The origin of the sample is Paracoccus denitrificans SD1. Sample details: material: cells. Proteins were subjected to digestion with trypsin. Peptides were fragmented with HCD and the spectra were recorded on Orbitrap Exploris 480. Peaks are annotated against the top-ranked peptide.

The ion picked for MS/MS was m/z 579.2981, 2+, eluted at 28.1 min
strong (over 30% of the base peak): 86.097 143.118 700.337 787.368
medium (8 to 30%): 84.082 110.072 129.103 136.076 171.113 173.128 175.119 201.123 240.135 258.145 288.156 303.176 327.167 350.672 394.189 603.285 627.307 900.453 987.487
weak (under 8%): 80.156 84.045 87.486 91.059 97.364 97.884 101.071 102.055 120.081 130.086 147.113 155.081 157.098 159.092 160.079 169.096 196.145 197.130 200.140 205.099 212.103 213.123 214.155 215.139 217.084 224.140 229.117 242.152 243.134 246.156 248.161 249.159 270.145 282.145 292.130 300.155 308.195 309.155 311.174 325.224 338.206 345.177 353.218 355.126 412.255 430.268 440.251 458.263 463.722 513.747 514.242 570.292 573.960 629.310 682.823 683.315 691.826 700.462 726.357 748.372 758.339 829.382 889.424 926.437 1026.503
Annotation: [(700.337, "y6"), (787.368, "y7"), (86.097, "Imm-L/I"), (143.118, "a2"), (258.145, "b3"), (350.672, "y6++"), (171.113, "b2"), (240.135, "b3-H2O"), (987.487, "y9"), (173.128, "LS-CO internal"), (201.123, "LS internal"), (900.453, "y8"), (175.119, "y1"), (288.156, "SLS internal"), (303.176, "y2"), (394.189, "y7++"), (603.285, "y5"), (440.251, "b5-H2O"), (353.218, "b4-H2O"), (101.071, "Imm-Q"), (84.045, "Imm-E-H2O"), (102.055, "Imm-E"), (270.145, "SLS-H2O internal"), (570.292, "precursor-H2O++"), (683.315, "y6-NH3"), (458.263, "b5"), (155.081, "PG internal"), (430.268, "a5")]
Peptide: GLSLSPGNEQR (prob. 0.99)
Modified residues: none
Precursor mass error: -1.7 ppm
Intensity explained: 69%
Bonds covered: 7 of 10
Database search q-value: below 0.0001
Residues the ladder does not order: G1-L2, G7-E9